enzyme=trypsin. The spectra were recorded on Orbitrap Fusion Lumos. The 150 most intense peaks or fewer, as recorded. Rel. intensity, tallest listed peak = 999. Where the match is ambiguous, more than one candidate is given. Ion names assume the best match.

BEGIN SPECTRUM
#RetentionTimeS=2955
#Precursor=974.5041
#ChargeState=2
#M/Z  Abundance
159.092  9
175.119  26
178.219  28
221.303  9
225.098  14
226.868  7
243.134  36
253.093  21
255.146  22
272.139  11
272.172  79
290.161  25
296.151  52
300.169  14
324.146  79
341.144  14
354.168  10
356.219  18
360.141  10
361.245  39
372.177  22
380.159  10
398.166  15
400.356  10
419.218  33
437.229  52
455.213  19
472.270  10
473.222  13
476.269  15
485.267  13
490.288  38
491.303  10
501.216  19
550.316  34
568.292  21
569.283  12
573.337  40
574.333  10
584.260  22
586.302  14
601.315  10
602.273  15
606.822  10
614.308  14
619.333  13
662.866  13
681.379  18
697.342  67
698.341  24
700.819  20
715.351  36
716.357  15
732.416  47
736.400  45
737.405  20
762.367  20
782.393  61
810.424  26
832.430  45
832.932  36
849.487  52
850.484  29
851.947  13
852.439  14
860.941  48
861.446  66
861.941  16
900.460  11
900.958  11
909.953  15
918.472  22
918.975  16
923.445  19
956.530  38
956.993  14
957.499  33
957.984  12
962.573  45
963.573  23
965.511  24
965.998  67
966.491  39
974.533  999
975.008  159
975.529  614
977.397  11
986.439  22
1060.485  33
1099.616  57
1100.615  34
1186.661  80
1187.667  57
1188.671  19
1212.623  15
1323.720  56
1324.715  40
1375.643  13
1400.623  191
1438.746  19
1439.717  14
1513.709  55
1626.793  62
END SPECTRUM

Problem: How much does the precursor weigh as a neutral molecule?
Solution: 1946.994 Da, which is the difference m/z − 1.00728 multiplied by 2.

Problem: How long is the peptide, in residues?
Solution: It has 17 residues.

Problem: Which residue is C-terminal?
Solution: Arginine (R)

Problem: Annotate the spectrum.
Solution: y1 at 175.119, y2-NH3 at 255.146, y2 at 272.172, PQD internal at 341.144, GPQD internal at 398.166, y9++ at 550.316, y5 at 573.337, b11++ at 606.822, y6 at 736.400, y6 isotope at 737.405, b7 at 762.367, b14++ at 782.393, y14++ at 832.430, y14++ isotope at 832.932, y7 at 849.487, y7 isotope at 850.484, y15-H2O++ at 851.947, y15++ at 860.941, y15++ isotope at 861.446, y15++ 2nd isotope at 861.941, y8 at 962.573, y8 isotope at 963.573, prec-H2O++ at 965.511, prec-NH3++ at 965.998, prec-NH3++ isotope at 966.491, b9 at 986.439, y9 at 1099.616, y9 isotope at 1100.615, y10 at 1186.661, y10 isotope at 1187.667, y10 2nd isotope at 1188.671, b11 at 1212.623, y11 at 1323.720, y11 isotope at 1324.715, y12 at 1438.746

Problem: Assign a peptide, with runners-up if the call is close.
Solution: LNGPQDHSHLLYSTIPR, probability 0.99
Further peaks fit a co-eluting peptide: HWILPQDYDHAQAEAR (2+, m/z 975.47): b2 at 324.146, b3 at 437.229, y9 at 1060.485, y12 at 1400.623, y13 at 1513.709, y14 at 1626.793